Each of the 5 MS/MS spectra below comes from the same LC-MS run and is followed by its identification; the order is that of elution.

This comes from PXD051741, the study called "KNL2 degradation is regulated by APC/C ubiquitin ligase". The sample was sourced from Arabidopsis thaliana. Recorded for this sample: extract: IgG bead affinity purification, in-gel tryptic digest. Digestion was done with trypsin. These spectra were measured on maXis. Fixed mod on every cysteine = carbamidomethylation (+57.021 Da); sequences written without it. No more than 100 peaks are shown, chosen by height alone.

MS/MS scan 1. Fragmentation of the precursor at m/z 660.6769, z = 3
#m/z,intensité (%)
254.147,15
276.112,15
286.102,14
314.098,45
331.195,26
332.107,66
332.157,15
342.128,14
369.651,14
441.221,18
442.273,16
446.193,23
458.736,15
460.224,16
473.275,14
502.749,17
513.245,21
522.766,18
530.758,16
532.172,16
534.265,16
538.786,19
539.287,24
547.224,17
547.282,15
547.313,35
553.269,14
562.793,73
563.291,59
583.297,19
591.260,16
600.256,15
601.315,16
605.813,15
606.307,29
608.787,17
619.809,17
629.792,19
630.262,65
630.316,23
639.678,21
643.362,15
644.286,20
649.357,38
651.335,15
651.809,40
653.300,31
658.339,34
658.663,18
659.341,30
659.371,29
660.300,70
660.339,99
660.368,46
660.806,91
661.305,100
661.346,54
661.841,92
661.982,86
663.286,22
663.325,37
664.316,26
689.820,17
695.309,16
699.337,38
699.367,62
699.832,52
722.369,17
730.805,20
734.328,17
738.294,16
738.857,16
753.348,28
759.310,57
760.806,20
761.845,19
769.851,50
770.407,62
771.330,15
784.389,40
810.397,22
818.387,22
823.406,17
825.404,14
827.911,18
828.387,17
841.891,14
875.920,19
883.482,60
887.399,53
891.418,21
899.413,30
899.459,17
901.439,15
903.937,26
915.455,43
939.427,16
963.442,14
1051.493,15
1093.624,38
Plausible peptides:
1. M(ox)RNPDEKPLIAPEAAPSK: fairly high
Fragment annotation:
| m/z | ion |
|---|---|
| 331.20 | y_3 |
| 473.28 | y_5 |
| 699.37 | y_7 |
| 770.41 | y_8 |
| 883.48 | y_9 |
| 1093.62 | y_11 |
| 547.31 | y_11^2 |
| 630.26 | b_5 |
| 759.31 | b_6 |
| 887.40 | b_7 |
| 605.81 | b_10^2 |
| 825.40 | b_15^2 |
| 695.31 | b_6-64 |
| 823.41 | b_7-64 |
| 342.13 | int(PDE) |

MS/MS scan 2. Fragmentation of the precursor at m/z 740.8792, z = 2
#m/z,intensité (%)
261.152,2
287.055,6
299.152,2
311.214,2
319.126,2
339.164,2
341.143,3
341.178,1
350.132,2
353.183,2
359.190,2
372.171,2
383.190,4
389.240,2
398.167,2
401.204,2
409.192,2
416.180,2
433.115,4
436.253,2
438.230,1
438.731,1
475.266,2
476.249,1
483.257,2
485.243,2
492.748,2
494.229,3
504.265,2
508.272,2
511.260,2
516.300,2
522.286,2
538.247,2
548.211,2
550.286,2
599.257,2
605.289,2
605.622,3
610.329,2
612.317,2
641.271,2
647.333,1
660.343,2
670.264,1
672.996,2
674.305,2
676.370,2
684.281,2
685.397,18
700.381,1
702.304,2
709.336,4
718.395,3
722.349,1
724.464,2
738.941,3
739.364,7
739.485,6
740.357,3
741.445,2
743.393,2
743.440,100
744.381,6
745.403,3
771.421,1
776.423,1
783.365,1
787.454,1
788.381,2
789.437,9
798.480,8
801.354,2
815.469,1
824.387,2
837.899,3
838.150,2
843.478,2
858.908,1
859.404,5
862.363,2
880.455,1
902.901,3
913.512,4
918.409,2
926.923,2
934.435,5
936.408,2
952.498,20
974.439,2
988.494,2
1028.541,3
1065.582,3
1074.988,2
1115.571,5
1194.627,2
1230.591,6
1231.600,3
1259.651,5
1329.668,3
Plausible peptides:
1. GETQLYATIDLEK: fairly high
Fragment annotation:
| m/z | ion |
|---|---|
| 389.24 | y_3 |
| 504.27 | y_4 |
| 718.40 | y_6 |
| 789.44 | y_7 |
| 952.50 | y_8 |
| 1065.58 | y_9 |
| 416.18 | b_4 |
| 700.38 | y_6-18 |
| 771.42 | y_7-18 |
| 398.17 | b_4-18 |
| 674.31 | b_6-18 |

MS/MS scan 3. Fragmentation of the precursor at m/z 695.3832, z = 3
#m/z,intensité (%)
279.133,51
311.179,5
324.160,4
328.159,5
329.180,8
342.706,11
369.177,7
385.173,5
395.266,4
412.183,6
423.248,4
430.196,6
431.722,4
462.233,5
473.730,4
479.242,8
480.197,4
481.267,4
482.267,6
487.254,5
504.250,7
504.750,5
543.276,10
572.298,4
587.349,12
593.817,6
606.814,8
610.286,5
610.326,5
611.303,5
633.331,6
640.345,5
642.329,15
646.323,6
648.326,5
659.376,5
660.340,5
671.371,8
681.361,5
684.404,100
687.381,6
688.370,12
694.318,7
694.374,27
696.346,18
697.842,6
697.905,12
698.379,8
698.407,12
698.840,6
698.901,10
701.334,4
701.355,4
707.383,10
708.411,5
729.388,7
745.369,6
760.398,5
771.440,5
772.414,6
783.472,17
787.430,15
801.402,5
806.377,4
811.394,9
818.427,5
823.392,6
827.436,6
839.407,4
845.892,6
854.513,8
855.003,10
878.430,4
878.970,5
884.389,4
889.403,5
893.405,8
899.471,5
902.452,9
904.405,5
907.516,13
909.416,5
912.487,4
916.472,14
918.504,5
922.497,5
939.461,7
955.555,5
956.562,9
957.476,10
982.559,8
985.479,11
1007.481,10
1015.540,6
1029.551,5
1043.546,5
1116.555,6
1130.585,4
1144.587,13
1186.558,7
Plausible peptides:
1. GDVSALKPTIM(ox)TAVPAILDR: high
Fragment annotation:
| m/z | ion |
|---|---|
| 587.35 | y_5 |
| 684.40 | y_6 |
| 342.71 | y_6^2 |
| 783.47 | y_7 |
| 854.51 | y_8 |
| 955.56 | y_9 |
| 707.38 | y_13^2 |
| 771.44 | y_14^2 |
| 956.56 | y_18^2 |
| 430.20 | b_5 |
| 543.28 | b_6 |
| 671.37 | b_7 |
| 982.56 | b_10 |
| 698.38 | y_13-18^2 |
| 855.00 | y_16-17^2 |
| 412.18 | b_5-18 |
| 606.81 | b_12-18^2 |
| 642.33 | b_13-18^2 |
| 395.27 | int(PAIL) |

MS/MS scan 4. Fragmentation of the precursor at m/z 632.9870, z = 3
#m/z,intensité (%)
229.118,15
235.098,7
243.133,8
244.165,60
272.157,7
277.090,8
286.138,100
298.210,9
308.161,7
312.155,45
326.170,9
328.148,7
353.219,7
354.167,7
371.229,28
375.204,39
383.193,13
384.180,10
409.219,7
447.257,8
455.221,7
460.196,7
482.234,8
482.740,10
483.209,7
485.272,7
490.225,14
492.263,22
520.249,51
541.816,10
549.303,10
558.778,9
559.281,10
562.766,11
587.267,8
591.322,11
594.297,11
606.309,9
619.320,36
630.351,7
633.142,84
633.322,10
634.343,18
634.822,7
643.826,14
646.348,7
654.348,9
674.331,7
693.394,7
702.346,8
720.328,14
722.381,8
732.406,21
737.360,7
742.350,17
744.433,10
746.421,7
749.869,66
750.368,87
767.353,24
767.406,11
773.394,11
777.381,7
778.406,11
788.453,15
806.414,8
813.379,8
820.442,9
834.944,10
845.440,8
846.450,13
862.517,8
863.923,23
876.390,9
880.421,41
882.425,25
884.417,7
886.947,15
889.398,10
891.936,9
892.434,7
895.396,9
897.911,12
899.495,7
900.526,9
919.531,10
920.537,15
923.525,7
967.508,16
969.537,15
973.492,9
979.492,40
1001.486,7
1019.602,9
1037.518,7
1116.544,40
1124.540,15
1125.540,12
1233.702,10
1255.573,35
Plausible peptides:
1. GIDIPDVAHVINYDMPK: high
Fragment annotation:
| m/z | ion |
|---|---|
| 244.17 | y_2 |
| 375.20 | y_3 |
| 490.23 | y_4 |
| 384.18 | y_6^2 |
| 880.42 | y_7 |
| 979.49 | y_8 |
| 1116.54 | y_9 |
| 558.78 | y_9^2 |
| 594.30 | y_10^2 |
| 643.83 | y_11^2 |
| 749.87 | y_13^2 |
| 806.41 | y_14^2 |
| 863.92 | y_15^2 |
| 286.14 | b_3 |
| 634.82 | y_11-18^2 |
| 312.16 | int(PDV) |
| 326.17 | int(DIP) |
| 383.19 | int(PDVA) |
| 520.25 | int(PDVAH) |
| 619.32 | int(PDVAHV) |
| 559.28 | y_9^2 13C |
| 750.37 | y_13^2 13C |

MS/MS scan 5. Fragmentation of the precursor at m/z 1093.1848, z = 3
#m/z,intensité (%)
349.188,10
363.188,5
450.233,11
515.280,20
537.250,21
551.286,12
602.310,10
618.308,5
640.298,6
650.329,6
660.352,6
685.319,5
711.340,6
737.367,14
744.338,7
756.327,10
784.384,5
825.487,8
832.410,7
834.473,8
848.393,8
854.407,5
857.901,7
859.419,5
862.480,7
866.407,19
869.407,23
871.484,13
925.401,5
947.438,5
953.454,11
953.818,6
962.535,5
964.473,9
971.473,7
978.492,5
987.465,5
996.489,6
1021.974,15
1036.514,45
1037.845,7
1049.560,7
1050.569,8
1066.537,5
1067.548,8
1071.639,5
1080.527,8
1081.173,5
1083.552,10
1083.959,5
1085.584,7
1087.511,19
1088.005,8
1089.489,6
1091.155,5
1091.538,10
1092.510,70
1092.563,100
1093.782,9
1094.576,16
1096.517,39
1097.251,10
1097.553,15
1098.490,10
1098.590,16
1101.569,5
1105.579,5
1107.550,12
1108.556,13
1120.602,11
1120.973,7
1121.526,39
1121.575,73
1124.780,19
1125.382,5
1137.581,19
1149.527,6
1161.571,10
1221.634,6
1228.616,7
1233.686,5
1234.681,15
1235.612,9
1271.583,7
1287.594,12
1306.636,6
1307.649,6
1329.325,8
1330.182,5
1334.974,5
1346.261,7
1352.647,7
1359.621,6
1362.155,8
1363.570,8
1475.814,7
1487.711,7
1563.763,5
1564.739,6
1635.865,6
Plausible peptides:
1. QQANDAQLSTMVAEQVEQAQAGLESLSSSEK: fairly high
Fragment annotation:
| m/z | ion |
|---|---|
| 363.19 | y_3 |
| 537.25 | y_5 |
| 650.33 | y_6 |
| 737.37 | y_7 |
| 866.41 | y_8 |
| 1036.51 | y_10 |
| 1107.55 | y_11 |
| 1235.61 | y_12 |
| 618.31 | y_12^2 |
| 1306.64 | y_13 |
| 1563.76 | y_15 |
| 1161.57 | y_22^2 |
| 756.33 | b_7 |
| 869.41 | b_8 |
| 1287.59 | b_12 |
| 848.39 | y_8-18 |
| 987.47 | y_19-17^2 |
| 1352.65 | y_26-17^2 |
| 1087.51 | p-17^3 |
| 1108.56 | y_11 13C |
| 1307.65 | y_13 13C |